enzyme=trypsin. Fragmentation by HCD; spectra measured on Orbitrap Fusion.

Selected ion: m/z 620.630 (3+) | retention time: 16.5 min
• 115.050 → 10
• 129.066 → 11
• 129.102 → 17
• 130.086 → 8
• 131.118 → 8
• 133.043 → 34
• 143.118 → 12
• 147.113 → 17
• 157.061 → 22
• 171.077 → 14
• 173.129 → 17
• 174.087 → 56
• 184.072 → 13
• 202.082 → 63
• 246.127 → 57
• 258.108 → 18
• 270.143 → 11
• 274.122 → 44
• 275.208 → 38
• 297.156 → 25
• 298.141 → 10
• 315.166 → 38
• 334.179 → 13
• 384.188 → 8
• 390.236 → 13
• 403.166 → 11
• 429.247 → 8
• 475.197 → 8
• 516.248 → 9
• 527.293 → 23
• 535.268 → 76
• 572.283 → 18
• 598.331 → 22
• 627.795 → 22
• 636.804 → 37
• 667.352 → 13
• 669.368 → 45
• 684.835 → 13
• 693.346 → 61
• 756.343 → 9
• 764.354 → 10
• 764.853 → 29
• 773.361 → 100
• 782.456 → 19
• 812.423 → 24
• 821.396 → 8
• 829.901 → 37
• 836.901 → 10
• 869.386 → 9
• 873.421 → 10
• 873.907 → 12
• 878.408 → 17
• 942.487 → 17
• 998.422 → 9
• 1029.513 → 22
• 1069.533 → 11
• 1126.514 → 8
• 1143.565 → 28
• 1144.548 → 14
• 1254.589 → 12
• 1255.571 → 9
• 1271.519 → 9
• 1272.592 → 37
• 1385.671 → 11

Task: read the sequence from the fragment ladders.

Since the precursor at m/z 620.630 has charge 3+, its neutral mass is 1858.868 Da.

In the y series, reading runs from the C-terminus and begins at water plus a proton (19.018):
y1 147.113: +128.095 = K
y2 275.208: +128.095 = K
y3 390.236: +115.028 = D
y4 527.293: +137.057 = H
y5 598.331: +71.038 = A
y6 669.368: +71.037 = A
y7 782.456: +113.088 = L/I
y8 942.487: +160.031 = C(+57.02)
y9 1029.513: +87.026 = S
y10 1143.565: +114.052 = N
y11 1272.592: +129.027 = E
From: last y ion; to: whole peptide (MH+); difference: 587.28 = an open gap

b ions: N-terminus first, starting mass one proton (1.007):
b2 202.082: +201.075 = a mass that would fit N + S
b3 315.166: +113.084 = L/I
b4 475.197: +160.031 = C(+57.02)

Joining the ladders at b 475.197 and y 1272.592: 113.09 = L/I

These steps get as far as {201.075}LC[Carbamidomethyl]LENSC[Carbamidomethyl]LAAHDKK, leaving the gaps open. Each L may be isoleucine.

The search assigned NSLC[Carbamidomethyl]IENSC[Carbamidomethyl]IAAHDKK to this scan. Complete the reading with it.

- NS: calculated 201.075, observed 201.075
The peptide's calculated mass is 1858.867 Da.

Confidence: confident, 99%
Annotated peaks: y1-H2O = 129.102 | y1-NH3 = 130.086 | imm. C(cam) = 133.043 | y1 = 147.113 | a2 = 174.087 | b2-H2O = 184.072 | b2 = 202.082 | int(LC[Carbamidomethyl]-CO) = 246.127 | int(LC[Carbamidomethyl]) = 274.122 | y2 = 275.208 | b3-H2O = 297.156 | b3-NH3 = 298.141 | b3 = 315.166 | y3 = 390.236 | int(C[Carbamidomethyl]IE) = 403.166 | b4 = 475.197 | int(LC[Carbamidomethyl]IE) = 516.248 | y4 = 527.293 | y10^2 = 572.283 | y5 = 598.331 | y11-H2O^2 = 627.795 | y11^2 = 636.804 | y6 = 669.368 | y12-NH3^2 = 684.835 | y12^2 = 693.346 | y13-H2O^2 = 764.354 | y13-NH3^2 = 764.853 | y13^2 = 773.361 | y7 = 782.456 | y14-NH3^2 = 821.396 | y14^2 = 829.901 | y15^2 = 873.421 | y8 = 942.487 | y9 = 1029.513 | y10 = 1143.565 | y11-H2O = 1254.589 | y11-NH3 = 1255.571 | y11 = 1272.592